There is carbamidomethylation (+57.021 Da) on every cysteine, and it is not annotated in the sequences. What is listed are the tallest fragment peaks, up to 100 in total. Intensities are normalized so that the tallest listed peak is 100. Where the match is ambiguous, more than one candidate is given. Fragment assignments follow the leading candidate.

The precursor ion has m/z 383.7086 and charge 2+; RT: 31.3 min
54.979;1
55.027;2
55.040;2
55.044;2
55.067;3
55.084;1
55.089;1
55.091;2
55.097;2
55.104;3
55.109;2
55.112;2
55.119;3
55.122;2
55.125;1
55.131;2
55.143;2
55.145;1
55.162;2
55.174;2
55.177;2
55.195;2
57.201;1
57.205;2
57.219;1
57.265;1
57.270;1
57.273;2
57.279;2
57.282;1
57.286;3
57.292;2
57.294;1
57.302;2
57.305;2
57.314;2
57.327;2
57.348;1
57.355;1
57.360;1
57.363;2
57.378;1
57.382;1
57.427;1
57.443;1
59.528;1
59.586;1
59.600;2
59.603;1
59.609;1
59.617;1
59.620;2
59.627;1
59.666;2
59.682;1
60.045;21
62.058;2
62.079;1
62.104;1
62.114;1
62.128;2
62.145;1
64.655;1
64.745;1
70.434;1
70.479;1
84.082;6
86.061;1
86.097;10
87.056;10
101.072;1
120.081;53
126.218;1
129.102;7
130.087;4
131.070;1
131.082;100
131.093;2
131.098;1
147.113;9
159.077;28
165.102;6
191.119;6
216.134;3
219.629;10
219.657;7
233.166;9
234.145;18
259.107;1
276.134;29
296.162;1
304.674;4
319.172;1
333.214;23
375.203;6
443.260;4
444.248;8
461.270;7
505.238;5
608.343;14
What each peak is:
147.113 y1 +K
234.145 y2 +S
333.214 y3 +V
461.270 y4 +Q
608.343 y5 +F
304.674 y5^2
159.077 b2 +SA
129.102 y1-H2O
130.087 y1-NH3
216.134 y2-H2O
443.260 y4-H2O
444.248 y4-NH3
296.162 y5-NH3^2
60.045 a1
131.082 a2
276.134 int(FQ)
375.203 int(FQV)
84.082 imm. K-NH3
101.072 imm. Q
120.081 imm. F
Candidate peptides:
1) SAFQVSK (98%)
Modifications: none
Molecular formula: C34H55N9O11
Monoisotopic mass: 765.4021 Da
Precursor error: +0.7 ppm
Explained intensity: 66%
From protein: Pyruvate kinase (Pyk, O62619)
Protein positions: 439-445
Precursor neutral mass: 765.403 Da
Residues the ladder does not order: S1-A2

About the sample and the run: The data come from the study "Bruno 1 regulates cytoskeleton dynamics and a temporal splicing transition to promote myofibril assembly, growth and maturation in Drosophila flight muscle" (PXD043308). The sample was obtained from Drosophila melanogaster. The proteins had been digested by trypsin. Setup: Q Exactive HF, HCD.